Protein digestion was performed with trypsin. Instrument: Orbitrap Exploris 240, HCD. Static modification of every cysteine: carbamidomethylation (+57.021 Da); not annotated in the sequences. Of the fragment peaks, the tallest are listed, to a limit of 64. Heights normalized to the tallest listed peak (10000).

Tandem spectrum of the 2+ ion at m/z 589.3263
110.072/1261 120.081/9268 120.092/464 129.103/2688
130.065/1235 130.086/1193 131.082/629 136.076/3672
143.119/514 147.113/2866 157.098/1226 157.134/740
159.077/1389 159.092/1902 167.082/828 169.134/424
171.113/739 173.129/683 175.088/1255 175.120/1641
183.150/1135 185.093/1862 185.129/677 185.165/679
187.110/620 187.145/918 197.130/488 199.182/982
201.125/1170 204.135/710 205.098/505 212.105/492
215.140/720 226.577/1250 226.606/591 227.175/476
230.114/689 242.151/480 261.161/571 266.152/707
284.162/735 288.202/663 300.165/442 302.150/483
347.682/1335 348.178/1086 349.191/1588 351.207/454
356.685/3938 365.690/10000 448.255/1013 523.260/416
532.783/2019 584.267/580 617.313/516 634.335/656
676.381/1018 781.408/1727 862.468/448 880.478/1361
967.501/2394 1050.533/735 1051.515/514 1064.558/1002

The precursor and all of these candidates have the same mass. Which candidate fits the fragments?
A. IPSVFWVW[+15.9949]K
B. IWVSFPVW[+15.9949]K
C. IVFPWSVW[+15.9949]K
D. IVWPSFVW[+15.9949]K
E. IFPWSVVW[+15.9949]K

A, that is, IPSVFWVW[+15.9949]K. Ion types: b and y; matched: 9 for A, 6 for B, 5 for C, 5 for D and 6 for E.

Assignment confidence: highly likely, 90%
What each peak is: 120.081 (imm(F)) | 129.103 (y1-H2O+) | 130.086 (y1-NH3+) | 147.113 (y1+) | 159.092 (imm(W)) | 183.150 (a2+) | 266.152 (int. PSV-H2O) | 284.162 (int. PSV) | 349.191 (y2+) | 448.255 (y3+) | 532.783 (y8++) | 617.313 (y4-NH3+) | 634.335 (y4+) | 781.408 (y5+) | 880.478 (y6+) | 967.501 (y7+) | 1064.558 (y8+)